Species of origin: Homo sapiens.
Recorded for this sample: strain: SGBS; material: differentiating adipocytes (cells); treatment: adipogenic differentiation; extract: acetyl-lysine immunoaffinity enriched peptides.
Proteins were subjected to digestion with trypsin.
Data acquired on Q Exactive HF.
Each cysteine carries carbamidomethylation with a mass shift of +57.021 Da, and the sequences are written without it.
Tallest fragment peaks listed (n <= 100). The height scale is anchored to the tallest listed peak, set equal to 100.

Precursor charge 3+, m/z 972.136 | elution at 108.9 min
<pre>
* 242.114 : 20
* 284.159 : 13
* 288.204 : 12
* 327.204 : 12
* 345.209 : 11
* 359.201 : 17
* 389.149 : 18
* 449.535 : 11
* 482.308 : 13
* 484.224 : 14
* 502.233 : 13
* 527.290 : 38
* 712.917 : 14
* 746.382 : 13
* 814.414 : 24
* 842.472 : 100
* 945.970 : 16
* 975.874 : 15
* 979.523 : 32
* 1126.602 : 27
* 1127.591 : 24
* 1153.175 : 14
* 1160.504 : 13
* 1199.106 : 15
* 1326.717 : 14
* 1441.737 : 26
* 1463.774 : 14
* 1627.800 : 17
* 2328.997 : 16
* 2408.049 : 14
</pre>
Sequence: SMSTLLNYDYVWDTVFHPSGAIEIR
Confidence: 90%
Mods: none
Explained intensity: 50%
Bond coverage: 7 of 24
Protein's organism: Homo sapiens
Observed mass: 2913.386 Da
Residues the ladder does not order: S1-V11, T14-V15, P18-E23, I24-R25
Fragment assignments: internal PSG at 242.11, y(2) at 288.20, b(4)-18 at 389.15, b(5)-18 at 502.23, y(14)^2 at 814.41, y(8) at 842.47, y(9) at 979.52, y(10) at 1126.60, y(12) at 1326.72, y(13) at 1441.74, y(14) at 1627.80